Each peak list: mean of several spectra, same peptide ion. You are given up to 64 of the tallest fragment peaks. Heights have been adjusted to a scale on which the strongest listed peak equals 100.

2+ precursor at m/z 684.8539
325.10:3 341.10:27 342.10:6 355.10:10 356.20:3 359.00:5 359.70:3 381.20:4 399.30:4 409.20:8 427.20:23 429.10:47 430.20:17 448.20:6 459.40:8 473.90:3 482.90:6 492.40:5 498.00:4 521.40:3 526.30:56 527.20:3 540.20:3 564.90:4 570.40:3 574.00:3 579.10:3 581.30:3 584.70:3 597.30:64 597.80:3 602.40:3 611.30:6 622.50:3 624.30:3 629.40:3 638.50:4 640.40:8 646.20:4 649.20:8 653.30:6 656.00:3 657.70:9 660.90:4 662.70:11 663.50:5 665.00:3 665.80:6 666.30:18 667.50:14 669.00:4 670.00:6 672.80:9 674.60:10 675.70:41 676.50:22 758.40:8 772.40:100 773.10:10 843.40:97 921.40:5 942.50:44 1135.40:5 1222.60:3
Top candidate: Q[Gln->pyro-Glu]ESVVAPQVDVSK, 0.99
Mods: cyclisation to pyroglutamate on Q1
Calculated mass: 1367.6933 Da
Matched intensity: 58%
Protein match: ER protein translocation subcomplex subunit sec67 (sec67, O14085)
Taxon: Schizosaccharomyces pombe
Matched peaks:
448.20,y4
772.40,y7
843.40,y8
942.50,y9
521.40,y10²⁺
564.90,y11²⁺
629.40,y12²⁺
427.20,b4
526.30,b5
597.30,b6
921.40,b9
1222.60,b12
409.20,b4-H2O
666.30,a7
675.70,p-H2O²⁺
527.20,b5 iso1

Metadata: Sample organism: Schizosaccharomyces pombe. Fragmentation used: CID. Fragment m/z values are accurate only to about 0.5.